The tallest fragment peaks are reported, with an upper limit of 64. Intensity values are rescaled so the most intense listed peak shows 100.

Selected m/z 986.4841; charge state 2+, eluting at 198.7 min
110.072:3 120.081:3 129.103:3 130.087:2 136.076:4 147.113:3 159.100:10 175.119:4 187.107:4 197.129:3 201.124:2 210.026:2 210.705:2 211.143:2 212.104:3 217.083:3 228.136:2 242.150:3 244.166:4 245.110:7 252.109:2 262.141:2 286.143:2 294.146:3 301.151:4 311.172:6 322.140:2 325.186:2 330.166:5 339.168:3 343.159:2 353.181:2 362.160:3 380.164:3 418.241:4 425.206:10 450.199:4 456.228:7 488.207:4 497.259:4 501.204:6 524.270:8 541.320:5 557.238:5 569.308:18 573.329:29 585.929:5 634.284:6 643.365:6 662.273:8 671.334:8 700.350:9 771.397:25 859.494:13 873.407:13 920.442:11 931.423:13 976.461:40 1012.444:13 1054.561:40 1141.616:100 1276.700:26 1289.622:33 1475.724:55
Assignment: SVNPVWNQQFTFVYDK
Est. probability: 0.99
Precursor mass error: +0.5 ppm
Matched intensity: 24%
Backbone bonds with an ion: 9 of 15
Source protein: C2 domain protein (BN1205_001960, B9PRA5)
Organism: Toxoplasma gondii
Neutral mass: 1970.954 Da
Peak assignments:
immonium F	120.081
y1-H2O	129.103
y1-NH3	130.087
immonium Y	136.076
y1	147.113
b2	187.107
y2-NH3	245.110
y2	262.141
b3	301.151
internal VNP	311.172
y3	425.206
y4	524.270
y5	671.334
y10	1289.622
y11	1475.724

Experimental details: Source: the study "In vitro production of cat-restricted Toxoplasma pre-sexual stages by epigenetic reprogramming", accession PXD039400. The study's record names Homo sapiens and Toxoplasma gondii RH. The study tests whether the transcription factors AP2XII-1 and AP2XI-2 repress merozoite genes in Toxoplasma tachyzoites. Human fibroblasts were infected with an RH strain in which both factors carry auxin-inducible degrons. The cells were treated with indole-3-acetic acid for 24, 32 or 48 h or mock-treated, and whole-proteome changes were measured in three biological replicates per condition. Recorded for this sample: strain: RH AP2XII-1 mAID / AP2XI-2 mAID; material: infected human foreskin fibroblast cells; genotype: AP2XII-1 and AP2XI-2 conditional double knockdown (auxin-inducible degron); treatment: indole-3-acetic acid (AP2 depletion); time: 48 h; medium: DMEM with 10% fetal bovine serum. Protein cleavage by trypsin. Analysis was carried out on Q Exactive HF.